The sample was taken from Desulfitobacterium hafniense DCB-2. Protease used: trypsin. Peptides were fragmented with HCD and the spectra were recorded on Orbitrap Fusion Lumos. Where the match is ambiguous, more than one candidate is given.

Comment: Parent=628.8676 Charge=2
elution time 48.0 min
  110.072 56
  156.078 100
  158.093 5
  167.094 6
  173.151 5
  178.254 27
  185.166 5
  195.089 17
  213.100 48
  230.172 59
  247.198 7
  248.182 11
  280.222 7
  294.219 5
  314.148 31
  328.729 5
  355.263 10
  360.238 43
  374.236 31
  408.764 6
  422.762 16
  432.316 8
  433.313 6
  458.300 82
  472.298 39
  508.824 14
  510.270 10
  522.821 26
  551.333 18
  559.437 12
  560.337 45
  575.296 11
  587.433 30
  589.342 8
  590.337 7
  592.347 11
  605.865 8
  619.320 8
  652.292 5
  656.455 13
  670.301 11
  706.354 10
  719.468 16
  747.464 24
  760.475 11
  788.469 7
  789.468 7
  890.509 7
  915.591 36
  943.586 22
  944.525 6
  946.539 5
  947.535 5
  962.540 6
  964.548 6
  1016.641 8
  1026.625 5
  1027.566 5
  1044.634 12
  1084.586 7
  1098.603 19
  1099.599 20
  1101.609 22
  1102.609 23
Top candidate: [TMT6plex]-K[TMT6plex]C[Carbamidomethyl]PVTGH, probability 95%
Formula: C49[13C]8H95N13[15N]2O14S
Calculated monoisotopic mass: 1255.7113 Da
Intensity explained: 50%
Bond coverage: 5 of 6
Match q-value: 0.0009
Residues whose order the peaks leave open: P3-V4
Assignments: 156.08 -> y1; 230.17 -> whole tag; 110.07 -> H immonium; 213.10 -> y2; 472.30 -> b4 2+; 915.59 -> a4; 314.15 -> y3; 587.43 -> b1; 522.82 -> b5 2+; 747.46 -> b2; 943.59 -> b4; 551.33 -> b6 2+; 195.09 -> y2-H2O; 719.47 -> a2; 559.44 -> a1; 1044.63 -> b5; 670.30 -> y6; 510.27 -> y5; 1016.64 -> a5; 652.29 -> y6-H2O; 1026.63 -> b5-H2O